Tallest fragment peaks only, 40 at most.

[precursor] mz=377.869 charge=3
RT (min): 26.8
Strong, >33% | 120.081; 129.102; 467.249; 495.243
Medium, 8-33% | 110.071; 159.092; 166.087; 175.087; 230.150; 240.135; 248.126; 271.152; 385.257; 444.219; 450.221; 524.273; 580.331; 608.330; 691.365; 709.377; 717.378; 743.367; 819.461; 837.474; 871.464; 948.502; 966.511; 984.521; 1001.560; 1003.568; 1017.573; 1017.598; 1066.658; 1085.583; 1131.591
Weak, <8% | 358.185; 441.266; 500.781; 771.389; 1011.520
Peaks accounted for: [(166.087, "y_1"), (524.273, "y_4"), (271.152, "b_2"), (358.185, "b_3"), (495.243, "b_4"), (248.126, "b_4^2"), (608.330, "b_5"), (709.377, "b_6"), (837.474, "b_7"), (966.511, "b_8"), (691.365, "b_6-18"), (819.461, "b_7-18"), (948.502, "b_8-18"), (467.249, "a_4"), (580.331, "a_5"), (1131.591, "precursor"), (230.150, "TK internal"), (110.071, "imm. H"), (120.081, "imm. F")]
Top hit: NRSHLTKEF
How sure: almost certain
Competing matches: n/a
Molecular formula: C49H78N16O15; Backbone bonds with an ion: 7 of 8; Protein match: Lysine-specific demethylase 2A (KDM2A, Q9Y2K7); Protein's organism: Homo sapiens; Precursor neutral mass: 1130.585 Da

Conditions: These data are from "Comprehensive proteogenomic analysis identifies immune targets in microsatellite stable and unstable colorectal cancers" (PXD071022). The sample derives from Homo sapiens. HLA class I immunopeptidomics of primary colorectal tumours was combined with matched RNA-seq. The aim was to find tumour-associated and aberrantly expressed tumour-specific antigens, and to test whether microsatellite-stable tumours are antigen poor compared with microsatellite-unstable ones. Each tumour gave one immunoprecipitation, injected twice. Conditions of this sample: material: primary tumor tissue (colon); clinical group: colorectal adenocarcinoma; extract: HLA class I peptides (W6/32 immunoprecipitation). Digestion enzyme: none used. Instrument: Orbitrap Ascend.